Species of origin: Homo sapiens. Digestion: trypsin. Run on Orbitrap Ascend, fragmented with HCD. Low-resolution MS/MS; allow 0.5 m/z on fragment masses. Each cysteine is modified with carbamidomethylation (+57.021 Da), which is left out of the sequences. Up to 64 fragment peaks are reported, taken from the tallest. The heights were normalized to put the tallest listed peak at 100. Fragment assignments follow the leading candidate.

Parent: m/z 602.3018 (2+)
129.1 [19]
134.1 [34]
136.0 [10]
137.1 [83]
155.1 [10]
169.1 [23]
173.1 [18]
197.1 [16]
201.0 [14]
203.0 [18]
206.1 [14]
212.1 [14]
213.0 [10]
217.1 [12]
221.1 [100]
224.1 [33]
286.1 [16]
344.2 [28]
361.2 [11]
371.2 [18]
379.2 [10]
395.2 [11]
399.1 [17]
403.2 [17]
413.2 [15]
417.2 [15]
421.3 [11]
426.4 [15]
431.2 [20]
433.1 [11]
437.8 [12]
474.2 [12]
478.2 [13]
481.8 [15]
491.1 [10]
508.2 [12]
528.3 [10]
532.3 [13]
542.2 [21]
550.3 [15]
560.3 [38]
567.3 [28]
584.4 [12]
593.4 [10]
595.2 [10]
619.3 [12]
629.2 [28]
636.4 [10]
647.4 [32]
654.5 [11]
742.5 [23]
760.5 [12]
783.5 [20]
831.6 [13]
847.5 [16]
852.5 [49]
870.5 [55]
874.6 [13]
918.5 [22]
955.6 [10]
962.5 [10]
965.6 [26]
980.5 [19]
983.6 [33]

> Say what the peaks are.
134.1 y1, 221.1 y2, 421.3 y4, 980.5 y9, 224.1 b2, 567.3 b5, 654.5 b6, 783.5 b7, 870.5 b8, 983.6 b9, 203.0 y2-H2O, 532.3 y5-H2O, 619.3 y6-H2O, 962.5 y9-H2O, 206.1 b2-H2O, 636.4 b6-H2O, 852.5 b8-H2O, 965.6 b9-H2O, 955.6 a9, 403.2 y4-H2O or b4-NH3, 550.3 y5 or b5-NH3, 593.4 precursor-H2O++

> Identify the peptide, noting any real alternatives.
SK[Label:13C(6)15N(2)]PVFSESLSD 99%

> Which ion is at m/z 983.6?
m/z 983.6 represents b9, namely the first 9 residues (SKPVFSESL), charge 1+.

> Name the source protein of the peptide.
Mitochondrial import inner membrane translocase subunit Tim8 A (TIMM8A, O60220), residues 87 to 97.

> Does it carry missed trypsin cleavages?
The peptide contains none.